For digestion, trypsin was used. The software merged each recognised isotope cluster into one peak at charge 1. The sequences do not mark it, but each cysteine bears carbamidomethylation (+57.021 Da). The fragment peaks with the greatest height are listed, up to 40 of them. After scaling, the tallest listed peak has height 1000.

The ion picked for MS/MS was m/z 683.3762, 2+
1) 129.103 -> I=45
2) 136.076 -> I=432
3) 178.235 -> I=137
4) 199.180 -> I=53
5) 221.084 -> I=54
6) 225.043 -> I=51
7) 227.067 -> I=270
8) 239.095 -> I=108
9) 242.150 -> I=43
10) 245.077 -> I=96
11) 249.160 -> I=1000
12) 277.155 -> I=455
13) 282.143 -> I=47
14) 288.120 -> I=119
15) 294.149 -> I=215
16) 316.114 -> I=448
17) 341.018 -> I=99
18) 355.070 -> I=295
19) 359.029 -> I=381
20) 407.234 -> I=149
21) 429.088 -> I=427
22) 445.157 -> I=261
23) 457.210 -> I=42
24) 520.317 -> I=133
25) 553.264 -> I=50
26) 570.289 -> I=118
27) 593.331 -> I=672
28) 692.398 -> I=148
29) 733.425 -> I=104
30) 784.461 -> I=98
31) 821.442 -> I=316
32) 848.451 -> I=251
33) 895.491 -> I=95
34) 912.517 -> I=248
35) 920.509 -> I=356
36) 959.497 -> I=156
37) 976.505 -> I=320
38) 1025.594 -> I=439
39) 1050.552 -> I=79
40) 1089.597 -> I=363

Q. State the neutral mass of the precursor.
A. Evaluating 2 × (m/z − 1.00728) gives 1364.738 Da.

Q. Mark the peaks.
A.
a2: 249.160
y10-NH3²⁺: 593.331
b2: 277.155
y9-CH4SO: 1025.594
immonium Y: 136.076
y9: 1089.597
y8: 976.505
y7: 848.451
y8-CH4SO: 912.517
y2: 294.149
y8-NH3: 959.497
y3: 407.234
y4: 520.317
y6: 733.425
y7-CH4SO: 784.461
y1-H2O: 129.103
internal-IQ: 242.150

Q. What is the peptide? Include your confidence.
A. YIIQDNVLIM(+15.99)K (confidence 99%)

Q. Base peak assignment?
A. The peak at m/z 249.160 belongs to a2, i.e. the first 2 residues (YI), charge 1+, minus CO.

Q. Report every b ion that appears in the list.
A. b2.

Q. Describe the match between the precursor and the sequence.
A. The deviation from the calculated m/z of 683.3760 is +0.3 ppm.